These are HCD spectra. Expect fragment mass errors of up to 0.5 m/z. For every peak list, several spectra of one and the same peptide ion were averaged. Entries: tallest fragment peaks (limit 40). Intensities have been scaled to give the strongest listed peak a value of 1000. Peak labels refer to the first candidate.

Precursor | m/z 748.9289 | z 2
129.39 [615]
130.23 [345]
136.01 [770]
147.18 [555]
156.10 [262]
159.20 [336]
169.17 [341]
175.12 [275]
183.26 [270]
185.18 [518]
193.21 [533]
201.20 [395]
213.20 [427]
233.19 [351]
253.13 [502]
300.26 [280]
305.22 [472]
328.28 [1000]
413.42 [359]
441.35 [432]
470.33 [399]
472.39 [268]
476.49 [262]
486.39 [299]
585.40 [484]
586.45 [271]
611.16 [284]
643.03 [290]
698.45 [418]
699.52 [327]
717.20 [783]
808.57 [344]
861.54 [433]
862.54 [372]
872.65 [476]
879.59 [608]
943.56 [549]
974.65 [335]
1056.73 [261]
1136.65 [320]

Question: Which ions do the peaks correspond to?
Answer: y1 +K (147.18); y3 +SA (305.22); y8 (872.65); y9 +A (943.56); y9^2 (472.39); y10 +I (1056.73); y11^2 +L (585.40); y12^2 +D (643.03); b2 +VL (213.20); b3 +D (328.28); b4 +L (441.35); a2 (185.18); a3 (300.26)

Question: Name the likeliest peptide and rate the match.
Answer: VLDLIAHM[Oxidation]ALVSAK [secure]

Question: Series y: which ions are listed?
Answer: y1, y3, y8, y9, y10, y11 and y12.

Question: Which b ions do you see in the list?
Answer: b2, b3 and b4.

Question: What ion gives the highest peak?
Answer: The ion b3 accounts for m/z 328.28: the first 3 residues (VLD), charge 1+.

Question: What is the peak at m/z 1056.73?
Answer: The signal at m/z 1056.73 corresponds to y10, namely the last 10 residues (IAHMALVSAK), charge 1+.